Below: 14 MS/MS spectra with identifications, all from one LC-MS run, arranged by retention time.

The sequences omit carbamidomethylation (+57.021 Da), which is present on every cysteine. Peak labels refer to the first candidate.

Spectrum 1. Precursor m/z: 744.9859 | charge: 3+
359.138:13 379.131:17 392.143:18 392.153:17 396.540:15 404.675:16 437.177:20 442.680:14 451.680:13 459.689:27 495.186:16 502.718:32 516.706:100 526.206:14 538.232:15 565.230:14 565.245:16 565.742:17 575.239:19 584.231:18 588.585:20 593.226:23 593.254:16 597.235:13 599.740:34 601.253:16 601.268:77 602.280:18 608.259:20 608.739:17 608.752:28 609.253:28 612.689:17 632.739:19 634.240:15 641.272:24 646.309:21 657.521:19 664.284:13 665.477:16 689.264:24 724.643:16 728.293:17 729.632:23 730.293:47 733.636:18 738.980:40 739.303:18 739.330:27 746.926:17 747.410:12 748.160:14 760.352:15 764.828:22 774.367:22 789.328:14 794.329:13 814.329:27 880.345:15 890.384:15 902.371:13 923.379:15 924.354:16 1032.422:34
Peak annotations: y7 (646.309), y8 +Q (774.367), y12^2 (601.268), b5 (495.186), b7 +HG (689.264), b9^2 +TQ (459.689), b10 +N (1032.422), b10^2 (516.706), b11^2 +P (565.245), b12^2 +S (608.752), b14^2 +QD (730.293), b15^2 +Q (794.329), b18^2 +GNS (923.379), b12-18^2 (599.740), b13-17^2 (664.284), b16-17^2 (814.329), parent-18^3 (738.980), parent-17^3 (739.330), b11^2 13C (565.742), b12^2 13C (609.253)
Sequence: GGQDHHGTQNPSQDQGNSPSGK (0.90)
Mods: none | Molecular formula: C87H133N33O37 | Monoisotopic mass: 2231.9540 Da | Residues the ladder does not order: G1-H5, H6-G7, T8-Q9, Q13-D14, G16-S18, P19-K22

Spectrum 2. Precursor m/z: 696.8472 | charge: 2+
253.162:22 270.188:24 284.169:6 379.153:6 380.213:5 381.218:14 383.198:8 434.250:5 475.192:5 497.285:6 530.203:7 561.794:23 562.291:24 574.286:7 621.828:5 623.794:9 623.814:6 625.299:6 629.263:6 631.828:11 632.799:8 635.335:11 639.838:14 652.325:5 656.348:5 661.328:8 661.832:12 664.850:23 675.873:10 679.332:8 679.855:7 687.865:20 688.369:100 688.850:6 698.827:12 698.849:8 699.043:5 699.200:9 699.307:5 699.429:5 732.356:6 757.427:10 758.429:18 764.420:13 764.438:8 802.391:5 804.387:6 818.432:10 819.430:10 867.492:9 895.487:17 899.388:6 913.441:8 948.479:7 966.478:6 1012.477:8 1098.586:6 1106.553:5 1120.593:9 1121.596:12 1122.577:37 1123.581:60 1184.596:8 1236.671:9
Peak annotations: y2 +HK (284.169), y3 +P (381.218), y7 (764.438), y11 (1184.596), y12^2 +H (661.328), b5 (530.203), b6 +V (629.263), b9 +GVN (899.388), b10 +L (1012.477), b12^2 +PH (623.794), y11-64 (1120.593), y12-18^2 (652.325), b10-64 (948.479), parent-64^2 (664.850), y12^2 13C (661.832), y11-64 13C (1121.596)
Sequence: AHSSM(ox)VGVNLPHK (0.90)
Mods: oxidation on M5 | Molecular formula: C59H97N19O18S | Monoisotopic mass: 1391.6980 Da | Residues the ladder does not order: S3-M5, G7-N9

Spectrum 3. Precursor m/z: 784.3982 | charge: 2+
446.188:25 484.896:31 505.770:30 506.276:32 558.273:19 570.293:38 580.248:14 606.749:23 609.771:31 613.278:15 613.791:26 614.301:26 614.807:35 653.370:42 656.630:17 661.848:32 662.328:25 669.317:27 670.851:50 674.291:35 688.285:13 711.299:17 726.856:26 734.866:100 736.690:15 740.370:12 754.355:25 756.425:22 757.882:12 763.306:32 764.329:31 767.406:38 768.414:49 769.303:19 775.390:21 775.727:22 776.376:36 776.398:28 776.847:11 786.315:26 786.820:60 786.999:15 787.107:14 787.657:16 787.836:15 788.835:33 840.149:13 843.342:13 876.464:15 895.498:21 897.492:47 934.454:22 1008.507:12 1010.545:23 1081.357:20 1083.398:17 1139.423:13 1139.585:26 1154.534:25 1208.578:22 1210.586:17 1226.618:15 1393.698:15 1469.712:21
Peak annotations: y5 (653.370), y6 +N (767.406), y7 +K (895.498), y8 +D (1010.545), y8^2 (505.770), y9 +E (1139.585), y9^2 (570.293), y10 +S (1226.618), y12^2 +EL (734.866), b5 (558.273), b12 (1393.698), y10-18 (1208.578), y11-17^2 (661.848), parent-18^2 (775.390), y8^2 13C (506.276)
Sequence: VELSEDKNHEVLR (0.99)
Mods: none | Molecular formula: C66H110N20O24 | Monoisotopic mass: 1566.8002 Da | Residues the ladder does not order: E2-L3, H9-L12

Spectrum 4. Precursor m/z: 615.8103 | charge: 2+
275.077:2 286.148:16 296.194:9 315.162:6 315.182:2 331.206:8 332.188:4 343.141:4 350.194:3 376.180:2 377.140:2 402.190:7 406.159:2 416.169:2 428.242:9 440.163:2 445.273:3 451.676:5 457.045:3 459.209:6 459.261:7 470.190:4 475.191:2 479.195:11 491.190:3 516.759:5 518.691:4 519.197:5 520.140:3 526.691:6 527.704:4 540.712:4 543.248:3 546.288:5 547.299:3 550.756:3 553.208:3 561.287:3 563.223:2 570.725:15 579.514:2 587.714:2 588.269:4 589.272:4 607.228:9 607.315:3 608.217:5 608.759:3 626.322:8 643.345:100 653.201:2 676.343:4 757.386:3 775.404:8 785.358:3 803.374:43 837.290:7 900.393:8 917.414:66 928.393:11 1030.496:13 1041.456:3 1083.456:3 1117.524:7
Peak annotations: y3 +GVR (331.206), y4 +Q (459.261), y5 +S (546.288), y6 +P (643.345), y7 +C (803.374), y7^2 (402.190), y8 +N (917.414), y8^2 (459.209), y9 +I (1030.496), y10 +S (1117.524), b4 (428.242), b5 +C (588.269), y6-17 (626.322), y7-18 (785.358), y8-17 (900.393), y10-17^2 (550.756), b3-18 (296.194), NC internal (275.077), SIN internal (315.162), SINC internal (475.191)
Sequence: LSINCPSQGVR (0.99)
Mods: only the fixed ones | Molecular formula: C50H87N17O17S | Monoisotopic mass: 1229.6187 Da | Residues the ladder does not order: G9-R11

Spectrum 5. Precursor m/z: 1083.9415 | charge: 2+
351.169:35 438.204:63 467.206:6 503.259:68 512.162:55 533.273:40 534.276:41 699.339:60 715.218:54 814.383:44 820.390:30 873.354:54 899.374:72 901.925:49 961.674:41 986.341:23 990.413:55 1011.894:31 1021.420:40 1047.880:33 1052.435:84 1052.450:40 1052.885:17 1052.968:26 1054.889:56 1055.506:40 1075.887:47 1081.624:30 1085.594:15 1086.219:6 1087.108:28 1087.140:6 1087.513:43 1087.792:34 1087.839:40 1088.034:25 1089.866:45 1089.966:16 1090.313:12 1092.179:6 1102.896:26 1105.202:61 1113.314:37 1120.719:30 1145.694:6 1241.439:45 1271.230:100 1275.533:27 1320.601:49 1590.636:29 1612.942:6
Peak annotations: y3 +GM(ox)K (351.169), y4 +S (438.204), y9 (1055.506), y11 +HQ (1320.601), b10 (1241.439), y5-18 (533.273)
Sequence: GEEQCQDHQELDFISGM(ox)K (0.90)
Mods: oxidation on M17 | Molecular formula: C88H135N25O35S2 | Monoisotopic mass: 2165.8994 Da | Residues the ladder does not order: G1-D7, H8-Q9, L11-I14, G16-K18

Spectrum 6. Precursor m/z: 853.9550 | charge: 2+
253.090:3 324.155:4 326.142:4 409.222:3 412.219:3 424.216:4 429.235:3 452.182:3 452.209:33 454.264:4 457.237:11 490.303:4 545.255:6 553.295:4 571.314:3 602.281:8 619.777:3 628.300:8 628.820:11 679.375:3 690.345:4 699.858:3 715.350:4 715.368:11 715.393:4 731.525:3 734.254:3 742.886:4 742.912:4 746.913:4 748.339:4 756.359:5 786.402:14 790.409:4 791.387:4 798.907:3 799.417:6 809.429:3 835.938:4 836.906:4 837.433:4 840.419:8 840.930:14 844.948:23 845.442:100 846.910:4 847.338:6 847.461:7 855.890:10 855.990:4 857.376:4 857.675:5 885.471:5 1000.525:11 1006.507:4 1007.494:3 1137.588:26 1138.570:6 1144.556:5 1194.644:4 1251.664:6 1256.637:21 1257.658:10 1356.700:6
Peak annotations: y5 (545.255), y6 +G (602.281), y7 +L (715.368), y8 +A (786.402), y10 +TI (1000.525), y11 +H (1137.588), b5 (457.237), b4-18 (326.142), b6-17 (553.295), b7-17 (690.345), b8-18 (790.409), b8-17 (791.387), parent-18^2 (844.948), parent-17^2 (845.442)
Sequence: QSGAIIHTIALGPSADR (0.90)
Mods: none | Molecular formula: C73H123N23O24 | Monoisotopic mass: 1705.9111 Da | Residues the ladder does not order: Q1-I5, T8-I9, P13-R17

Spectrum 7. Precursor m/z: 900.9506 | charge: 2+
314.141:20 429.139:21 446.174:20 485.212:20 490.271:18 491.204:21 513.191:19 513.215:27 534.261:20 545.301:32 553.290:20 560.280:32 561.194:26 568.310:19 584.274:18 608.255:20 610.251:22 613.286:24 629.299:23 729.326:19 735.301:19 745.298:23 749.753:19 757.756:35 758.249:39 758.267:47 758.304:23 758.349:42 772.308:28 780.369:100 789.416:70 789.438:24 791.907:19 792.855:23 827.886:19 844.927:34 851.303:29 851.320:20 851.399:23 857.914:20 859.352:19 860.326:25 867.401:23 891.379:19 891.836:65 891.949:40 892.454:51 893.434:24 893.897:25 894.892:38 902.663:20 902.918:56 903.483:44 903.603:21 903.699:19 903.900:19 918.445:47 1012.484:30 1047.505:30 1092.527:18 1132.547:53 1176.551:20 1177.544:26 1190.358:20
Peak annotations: y5 (545.301), y7 +PF (789.416), y8 +E (918.445), y10 +DV (1132.547), y14^2 (780.369), b5 (568.310), b9 (1012.484), b10-17 (1092.527), parent-18^2 (891.949), parent-17^2 (892.454)
Sequence: LKPDNTDVEPFVVDGR (0.90)
Mods: none | Molecular formula: C79H125N21O27 | Monoisotopic mass: 1799.9054 Da | Residues the ladder does not order: L1-K2, P3-N5, D7-V8, P10-F11, V12-R16

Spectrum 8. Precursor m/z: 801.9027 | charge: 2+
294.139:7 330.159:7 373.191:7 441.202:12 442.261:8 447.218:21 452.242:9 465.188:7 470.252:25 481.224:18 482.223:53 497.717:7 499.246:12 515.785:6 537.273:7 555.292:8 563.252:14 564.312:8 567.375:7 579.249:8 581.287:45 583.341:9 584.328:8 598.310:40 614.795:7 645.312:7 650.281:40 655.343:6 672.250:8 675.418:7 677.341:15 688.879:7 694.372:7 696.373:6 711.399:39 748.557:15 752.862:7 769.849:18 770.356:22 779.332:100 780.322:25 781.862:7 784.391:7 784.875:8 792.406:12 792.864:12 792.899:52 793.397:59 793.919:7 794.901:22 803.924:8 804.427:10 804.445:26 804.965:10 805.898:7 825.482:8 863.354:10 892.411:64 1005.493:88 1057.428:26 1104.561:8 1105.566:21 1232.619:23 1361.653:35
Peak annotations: y4 (563.252), y5 +S (650.281), y6 +E (779.332), y7 +I (892.411), y8 +L (1005.493), y9 +V (1104.561), y10 +Q (1232.619), y11 +E (1361.653), b4 (499.246), b5 +V (598.310), b6 +L (711.399), b4-17 (482.223), b5-17 (581.287), b6-17 (694.372), parent-18^2 (792.899), parent-17^2 (793.397)
Sequence: QIEQVLIESEQMR (0.99)
Mods: none | Molecular formula: C67H115N19O24S | Monoisotopic mass: 1601.8083 Da | Residues the ladder does not order: Q1-I2, E10-R13

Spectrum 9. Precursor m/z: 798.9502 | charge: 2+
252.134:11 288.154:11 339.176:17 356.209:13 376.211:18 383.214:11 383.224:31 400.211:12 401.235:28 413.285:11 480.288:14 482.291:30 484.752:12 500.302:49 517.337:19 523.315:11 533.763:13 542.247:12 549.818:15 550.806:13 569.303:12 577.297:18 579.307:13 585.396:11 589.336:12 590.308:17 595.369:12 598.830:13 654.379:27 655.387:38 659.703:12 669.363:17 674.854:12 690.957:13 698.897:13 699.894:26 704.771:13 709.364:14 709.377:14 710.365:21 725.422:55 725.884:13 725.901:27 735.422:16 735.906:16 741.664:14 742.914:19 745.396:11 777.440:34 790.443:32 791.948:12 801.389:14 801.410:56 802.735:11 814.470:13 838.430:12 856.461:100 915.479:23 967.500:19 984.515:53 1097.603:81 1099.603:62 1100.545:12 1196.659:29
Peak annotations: y4 (517.337), y5 +H (654.379), y6 +A (725.422), y7 +M (856.461), y8 +Q (984.515), y9 +I (1097.603), y10 +V (1196.659), y10^2 (598.830), y11^2 +L (655.387), y12^2 +S (698.897), b3 +LSS (288.154), b4 +L (401.235), b5 +V (500.302), b12^2 (669.363), b13^2 +I (725.901), y8-17 (967.500), b4-18 (383.224), b5-18 (482.291), b6-18 (595.369), parent-17^2 (790.443)
Sequence: LSSLVIQMAHKEIK (0.99)
Mods: none | Molecular formula: C71H125N19O20S | Monoisotopic mass: 1595.9069 Da | Residues the ladder does not order: L1-S2, K11-E12

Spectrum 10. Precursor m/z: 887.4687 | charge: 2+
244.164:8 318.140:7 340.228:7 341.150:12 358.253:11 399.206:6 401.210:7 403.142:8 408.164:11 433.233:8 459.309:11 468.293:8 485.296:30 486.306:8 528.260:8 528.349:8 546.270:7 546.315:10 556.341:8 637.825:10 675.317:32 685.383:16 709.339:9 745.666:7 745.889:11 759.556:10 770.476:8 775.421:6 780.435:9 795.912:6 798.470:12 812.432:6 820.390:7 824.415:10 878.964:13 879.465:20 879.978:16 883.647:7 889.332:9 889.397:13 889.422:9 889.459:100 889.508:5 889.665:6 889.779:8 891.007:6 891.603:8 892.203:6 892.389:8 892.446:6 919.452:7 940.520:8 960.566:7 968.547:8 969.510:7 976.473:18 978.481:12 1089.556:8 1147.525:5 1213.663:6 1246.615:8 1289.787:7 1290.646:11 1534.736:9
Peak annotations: y3 +SHR (399.206), y4 +F (546.270), y5 +E (675.317), y7 +TI (889.459), y8 +S (976.473), y9 +L (1089.556), b5 (485.296), b6 +A (556.341), b7 +E (685.383), b8 +L (798.470), y4-18 (528.260), b10-18 (968.547), b10-17 (969.510), a6 (528.349), a8 (770.476), parent-17^2 (878.964), parent-17^2 13C (879.465)
Sequence: KGSLVAELSTIEFSHR (0.90)
Mods: none | Molecular formula: C78H128N22O25 | Monoisotopic mass: 1772.9421 Da | Residues the ladder does not order: K1-V5, T10-I11, S14-R16

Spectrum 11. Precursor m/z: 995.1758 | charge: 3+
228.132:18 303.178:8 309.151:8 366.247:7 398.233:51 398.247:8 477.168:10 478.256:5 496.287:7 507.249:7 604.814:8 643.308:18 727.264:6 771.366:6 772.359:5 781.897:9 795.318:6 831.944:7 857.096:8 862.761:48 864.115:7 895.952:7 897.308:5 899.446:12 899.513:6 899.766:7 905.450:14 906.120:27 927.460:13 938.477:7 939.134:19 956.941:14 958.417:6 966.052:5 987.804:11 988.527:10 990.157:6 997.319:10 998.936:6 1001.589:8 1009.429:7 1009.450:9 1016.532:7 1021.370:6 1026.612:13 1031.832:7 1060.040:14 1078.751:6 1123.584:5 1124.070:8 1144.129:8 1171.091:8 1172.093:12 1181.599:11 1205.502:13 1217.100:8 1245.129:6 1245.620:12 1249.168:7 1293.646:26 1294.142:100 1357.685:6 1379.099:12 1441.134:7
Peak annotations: y2 +QR (303.178), y6 (643.308), y7 +Q (771.366), y15^2 (781.897), y25^2 (1245.129), y26^2 +P (1293.646), y27^2 +Q (1357.685), y27^3 (905.450), y28^3 +V (938.477), b4 (398.233), b12 (1123.584), b24^2 (1171.091), y23-18^2 (1172.093), b5-17 (478.256), y25^2 13C (1245.620)
Sequence: GLVQPGADQSGLAQVGAVQHSLVQPGADQR (0.90)
Mods: none | Molecular formula: C126H207N41O43 | Monoisotopic mass: 2982.5271 Da | Residues the ladder does not order: G1-L2, G6-L12, A13-V15, G16-V23, P25-D28, Q29-R30

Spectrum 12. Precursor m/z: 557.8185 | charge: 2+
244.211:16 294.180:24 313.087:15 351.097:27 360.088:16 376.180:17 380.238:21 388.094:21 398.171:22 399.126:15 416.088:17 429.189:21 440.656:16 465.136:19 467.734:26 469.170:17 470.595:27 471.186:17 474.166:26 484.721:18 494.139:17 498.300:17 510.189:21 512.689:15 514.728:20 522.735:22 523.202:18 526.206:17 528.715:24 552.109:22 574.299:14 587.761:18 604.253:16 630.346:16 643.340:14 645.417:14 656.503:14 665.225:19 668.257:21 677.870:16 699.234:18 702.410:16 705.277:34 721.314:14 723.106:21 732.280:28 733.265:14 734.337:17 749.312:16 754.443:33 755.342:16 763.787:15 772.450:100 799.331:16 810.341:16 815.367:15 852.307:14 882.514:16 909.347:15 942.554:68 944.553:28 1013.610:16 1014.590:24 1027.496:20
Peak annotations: y6 (772.450), y8 +GI (942.554), y9 +A (1013.610), y6-18 (754.443), y9-18^2 (498.300)
Sequence: TAGIEELILR (0.90)
Mods: none | Molecular formula: C49H87N13O16 | Monoisotopic mass: 1113.6394 Da | Residues the ladder does not order: G3-I4, E5-R10

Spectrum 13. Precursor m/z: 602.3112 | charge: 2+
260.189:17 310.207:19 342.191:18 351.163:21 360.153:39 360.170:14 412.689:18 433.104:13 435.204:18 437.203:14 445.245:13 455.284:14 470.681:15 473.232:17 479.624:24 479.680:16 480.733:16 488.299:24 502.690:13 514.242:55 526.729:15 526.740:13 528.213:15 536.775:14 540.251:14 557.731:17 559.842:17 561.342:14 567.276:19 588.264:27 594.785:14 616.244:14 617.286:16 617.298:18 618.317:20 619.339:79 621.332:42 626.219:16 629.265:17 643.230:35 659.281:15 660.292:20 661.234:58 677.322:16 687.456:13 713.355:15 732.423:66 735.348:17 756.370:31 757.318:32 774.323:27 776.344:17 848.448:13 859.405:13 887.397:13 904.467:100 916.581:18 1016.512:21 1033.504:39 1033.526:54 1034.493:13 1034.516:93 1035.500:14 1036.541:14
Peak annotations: y4 (488.299), y5 +M (619.339), y6 +L (732.423), y8 +GD (904.467), y9 +E (1033.504), DLM internal (360.153)
Sequence: GIEGDLMDLIK (0.99)
Mods: none | Molecular formula: C52H90N12O18S | Monoisotopic mass: 1202.6217 Da | Residues the ladder does not order: G1-I2, G4-D5, D8-K11

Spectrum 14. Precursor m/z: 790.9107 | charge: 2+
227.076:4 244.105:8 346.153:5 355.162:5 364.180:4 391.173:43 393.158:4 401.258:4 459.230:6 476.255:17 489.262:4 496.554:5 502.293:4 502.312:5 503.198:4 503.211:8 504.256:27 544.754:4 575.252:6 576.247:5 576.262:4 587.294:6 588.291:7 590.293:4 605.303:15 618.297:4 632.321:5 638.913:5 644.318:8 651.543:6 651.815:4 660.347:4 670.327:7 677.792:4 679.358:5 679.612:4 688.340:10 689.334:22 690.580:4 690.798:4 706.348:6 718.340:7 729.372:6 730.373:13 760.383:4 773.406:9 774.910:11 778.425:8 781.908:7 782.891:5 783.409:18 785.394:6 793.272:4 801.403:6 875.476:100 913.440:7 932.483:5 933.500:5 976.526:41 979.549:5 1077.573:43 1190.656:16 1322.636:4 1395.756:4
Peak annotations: y6 (778.425), y7 +P (875.476), y8 +T (976.526), y9 +T (1077.573), y10 +L (1190.656), b2 +WG (244.105), b3 +F (391.173), b4 +L (504.256), b5 +T (605.303), b6 +T (706.348), b5-18 (587.294), b6-18 (688.340), b7-18 (785.394), parent-18^2 (781.908), PFEE internal (503.211), PFEELI internal (729.372)
Sequence: WGFLTTPFEELIK (0.99)
Mods: none | Molecular formula: C78H113N15O20 | Monoisotopic mass: 1579.8286 Da | Residues the ladder does not order: W1-G2, F8-K13

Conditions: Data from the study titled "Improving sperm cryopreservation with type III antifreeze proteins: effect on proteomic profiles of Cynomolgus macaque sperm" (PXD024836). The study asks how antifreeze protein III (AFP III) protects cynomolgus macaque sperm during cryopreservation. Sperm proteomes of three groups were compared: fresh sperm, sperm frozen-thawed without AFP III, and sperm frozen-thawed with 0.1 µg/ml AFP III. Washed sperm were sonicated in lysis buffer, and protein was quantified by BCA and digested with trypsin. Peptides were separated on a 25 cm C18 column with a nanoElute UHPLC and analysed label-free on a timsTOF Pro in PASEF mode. Conditions of this sample: organism: Macaca fascicularis; material: sperm. The enzyme used for digestion was trypsin. What were the spectra measured on? timsTOF Pro.